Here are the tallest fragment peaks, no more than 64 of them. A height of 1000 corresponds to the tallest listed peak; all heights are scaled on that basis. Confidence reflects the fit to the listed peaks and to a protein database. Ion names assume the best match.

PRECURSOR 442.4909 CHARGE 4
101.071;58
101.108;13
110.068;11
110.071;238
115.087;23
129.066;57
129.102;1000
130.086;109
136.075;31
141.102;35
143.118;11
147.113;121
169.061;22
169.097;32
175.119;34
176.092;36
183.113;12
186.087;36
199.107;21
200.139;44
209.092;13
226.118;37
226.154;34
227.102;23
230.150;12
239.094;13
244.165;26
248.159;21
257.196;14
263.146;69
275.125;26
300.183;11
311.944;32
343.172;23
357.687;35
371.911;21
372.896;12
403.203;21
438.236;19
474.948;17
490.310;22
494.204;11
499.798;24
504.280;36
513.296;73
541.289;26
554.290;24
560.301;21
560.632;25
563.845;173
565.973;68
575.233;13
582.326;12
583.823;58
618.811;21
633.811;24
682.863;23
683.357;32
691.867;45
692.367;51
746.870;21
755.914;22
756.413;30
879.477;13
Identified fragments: 147.113 is y1, 513.296 is y8²⁺, 691.867 is y11²⁺, 755.914 is y12²⁺, 504.280 is y12³⁺, 565.973 is y14³⁺, 129.066 is b2, 746.870 is b13²⁺, 129.102 is y1-H2O, 130.086 is y1-NH3, 257.196 is y2-H2O, 682.863 is y11-H2O²⁺, 683.357 is y11-NH3²⁺, 101.071 is a2, 438.236 is precursor-NH3⁴⁺, 101.108 is Imm-K, 110.071 is Imm-H, 136.075 is Imm-Y, 692.367 is y11²⁺ isotope, 756.413 is y12²⁺ isotope
Candidates:
1. AGQKGYHHRTEINKK	0.80
2. AGQKGYHHRTELNKK	0.15
I/L variants: identical fragment masses.
Measured neutral mass: 1765.934 Da

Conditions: This one is from Homo sapiens. The protein sample was treated with trypsin for digestion. Which fragmentation method? HCD.